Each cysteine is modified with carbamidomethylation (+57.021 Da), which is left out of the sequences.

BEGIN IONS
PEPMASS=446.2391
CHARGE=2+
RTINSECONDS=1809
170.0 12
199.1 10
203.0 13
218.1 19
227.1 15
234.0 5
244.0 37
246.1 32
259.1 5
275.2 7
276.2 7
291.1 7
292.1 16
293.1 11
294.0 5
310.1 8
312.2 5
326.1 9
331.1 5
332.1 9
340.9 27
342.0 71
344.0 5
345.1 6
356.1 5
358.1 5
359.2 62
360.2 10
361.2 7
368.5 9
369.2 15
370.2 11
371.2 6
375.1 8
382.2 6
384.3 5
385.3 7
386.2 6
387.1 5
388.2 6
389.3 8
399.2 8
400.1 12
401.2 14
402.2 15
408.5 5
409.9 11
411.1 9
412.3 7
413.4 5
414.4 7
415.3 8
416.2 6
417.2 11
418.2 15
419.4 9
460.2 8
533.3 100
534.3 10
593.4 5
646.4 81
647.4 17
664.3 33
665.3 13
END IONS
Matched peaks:
276.2 y2
375.1 y3
533.3 y5
646.4 y6
389.3 y7^2+
246.1 b2
359.2 b3
460.2 b4
259.1 y2-NH3
358.1 y3-NH3
415.3 y4-NH3
218.1 a2
331.1 a3
360.2 b3 iso1
534.3 y5 iso1
647.4 y6 iso1
Likeliest peptide: NMITGVTR (confident)
Calculated mass: 890.4644 Da
Bonds covered: 6 of 7
Measured neutral mass: 890.464 Da
Order not fixed by the main ion series: T7-R8

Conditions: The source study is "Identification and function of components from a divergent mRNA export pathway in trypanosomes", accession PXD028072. Sampled organism(s): Trypanosoma cruzi Dm28c. Enzyme used for proteolysis: trypsin. Spectrometer: LTQ Orbitrap XL ETD. Low-resolution MS/MS; allow 0.5 m/z on fragment masses.